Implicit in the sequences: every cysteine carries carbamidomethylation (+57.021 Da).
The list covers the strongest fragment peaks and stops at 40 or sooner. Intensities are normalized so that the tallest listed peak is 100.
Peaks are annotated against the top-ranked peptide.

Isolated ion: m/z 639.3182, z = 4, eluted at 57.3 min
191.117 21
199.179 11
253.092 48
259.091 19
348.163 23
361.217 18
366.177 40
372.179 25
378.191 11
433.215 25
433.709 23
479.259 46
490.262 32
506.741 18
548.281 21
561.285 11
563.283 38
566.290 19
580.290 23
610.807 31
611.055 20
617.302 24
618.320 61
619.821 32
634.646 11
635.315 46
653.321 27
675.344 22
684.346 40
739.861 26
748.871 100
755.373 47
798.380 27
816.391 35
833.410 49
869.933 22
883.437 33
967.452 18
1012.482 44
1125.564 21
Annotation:
361.217  y3+ +SVR
490.262  y4+ +E
618.320  y5+ +Q
755.373  y6+ +H
378.191  y6++
883.437  y7+ +Q
1012.482  y8+ +E
506.741  y8++
1125.564  y9+ +L
563.283  y9++
619.821  y10++ +L
684.346  y11++ +E
748.871  y12++ +E
869.933  y13++ +K[GG]
580.290  y13+++
634.646  y14+++ +Y
253.092  b2+ +HD
366.177  b3+ +L
479.259  b4+ +L
566.290  b5+ +S
653.321  b6+ +S
816.391  b7+ +Y
433.215  y7-H2O++
433.709  y7-NH3++
675.344  y11-H2O++
739.861  y12-H2O++
348.163  b3-H2O+
548.281  b5-H2O+
635.315  b6-H2O+
798.380  b7-H2O+
259.091  internal-EE
Peptide call: HDLLSSYK[GG]EELLEQHQESVR (prob. 99%)
Modifications: a diglycine remnant of ubiquitin on K8
Elemental formula: C109H172N32O39
Monoisotopic mass: 2553.2459 Da
Share of listed intensity explained: 83%
Observed mass: 2553.244 Da
Order not shown by the fragments: H1-D2, S18-R20

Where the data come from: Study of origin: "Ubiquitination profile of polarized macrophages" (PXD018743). Sample from Mus musculus. Sample details: material: macrophages; treatment: vehicle (PBS); extract: K-ε-GG ubiquitin remnant peptide enrichment. The proteins underwent trypsin digestion. Recorded with HCD fragmentation (instrument: Q Exactive).